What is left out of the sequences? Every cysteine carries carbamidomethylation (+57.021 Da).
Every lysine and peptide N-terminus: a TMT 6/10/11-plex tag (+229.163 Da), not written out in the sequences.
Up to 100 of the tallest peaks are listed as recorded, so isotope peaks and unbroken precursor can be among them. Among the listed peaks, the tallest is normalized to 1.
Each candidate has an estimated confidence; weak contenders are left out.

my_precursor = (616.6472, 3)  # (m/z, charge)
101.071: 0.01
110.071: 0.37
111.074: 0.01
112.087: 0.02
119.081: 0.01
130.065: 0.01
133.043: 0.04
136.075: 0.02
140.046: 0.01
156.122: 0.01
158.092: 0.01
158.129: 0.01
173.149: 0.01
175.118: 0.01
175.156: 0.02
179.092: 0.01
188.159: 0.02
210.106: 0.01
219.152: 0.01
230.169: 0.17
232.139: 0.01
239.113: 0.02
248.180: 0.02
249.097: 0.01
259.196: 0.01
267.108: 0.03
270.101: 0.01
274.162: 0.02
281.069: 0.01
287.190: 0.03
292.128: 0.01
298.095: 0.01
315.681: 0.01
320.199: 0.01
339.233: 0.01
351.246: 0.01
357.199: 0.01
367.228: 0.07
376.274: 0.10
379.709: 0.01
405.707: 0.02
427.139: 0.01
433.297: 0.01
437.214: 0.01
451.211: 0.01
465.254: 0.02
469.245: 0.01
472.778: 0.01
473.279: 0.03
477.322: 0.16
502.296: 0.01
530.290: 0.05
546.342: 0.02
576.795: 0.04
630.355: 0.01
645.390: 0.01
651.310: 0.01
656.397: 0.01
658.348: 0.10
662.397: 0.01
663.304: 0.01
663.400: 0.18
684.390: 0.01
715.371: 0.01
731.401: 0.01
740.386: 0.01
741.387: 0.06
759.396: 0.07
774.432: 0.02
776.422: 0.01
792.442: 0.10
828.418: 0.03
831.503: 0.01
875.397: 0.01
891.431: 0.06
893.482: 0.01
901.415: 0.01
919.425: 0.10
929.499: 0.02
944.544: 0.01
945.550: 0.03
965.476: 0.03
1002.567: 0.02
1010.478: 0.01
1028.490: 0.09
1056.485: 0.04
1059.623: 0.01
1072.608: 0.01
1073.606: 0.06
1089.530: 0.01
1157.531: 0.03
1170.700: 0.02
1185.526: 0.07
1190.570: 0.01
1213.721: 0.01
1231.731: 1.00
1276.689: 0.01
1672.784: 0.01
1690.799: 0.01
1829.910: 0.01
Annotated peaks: Q immonium = 101.071, H immonium = 110.071, H immonium+i = 111.074, C(cam) immonium = 133.043, Y immonium = 136.075, tag ion = 230.169, HE-CO internal = 239.113, HE-H2O internal = 249.097, HE internal = 267.108, CH-CO internal = 270.101, YQ internal = 292.128, CH internal = 298.095, a1 = 339.233, b1 = 367.228, y1 = 376.274, CHE internal = 427.139, b5-H2O²⁺ = 451.211, y5²⁺ = 465.254, y2 = 477.322, a2 = 502.296, b2 = 530.290, a3 = 630.355, y3-H2O = 645.390, y8-NH3²⁺ = 651.310, b3 = 658.348, y3 = 663.400, a4 = 731.401, b4-H2O = 741.387, b4 = 759.396, y4-H2O = 774.432, y4 = 792.442, a5 = 891.431, b5-H2O = 901.415, b5 = 919.425, y5 = 929.499, a6 = 1028.490, b6 = 1056.485, y6 = 1089.530, a7 = 1157.531, b7 = 1185.526, y7 = 1190.570
Sequences that fit:
#1 HYQTCHEWTK - 0.99
Elemental formula: C77[13C]8H124N20[15N]2O22S
Precursor error: +0.4 ppm
Bond coverage: 9 of 9
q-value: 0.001
Source protein: Uncharacterized protein (NEMVEDRAFT_v1g245862, A7SKF1)
Position in protein: 18-27
Specificity: one end was not made by the enzyme

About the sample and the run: The origin of the sample is Nematostella vectensis. Sample conditions: material: decellularized mesoglea (extracellular matrix). The protein sample was treated with trypsin for digestion. The experiment used Q Exactive as its mass spectrometer.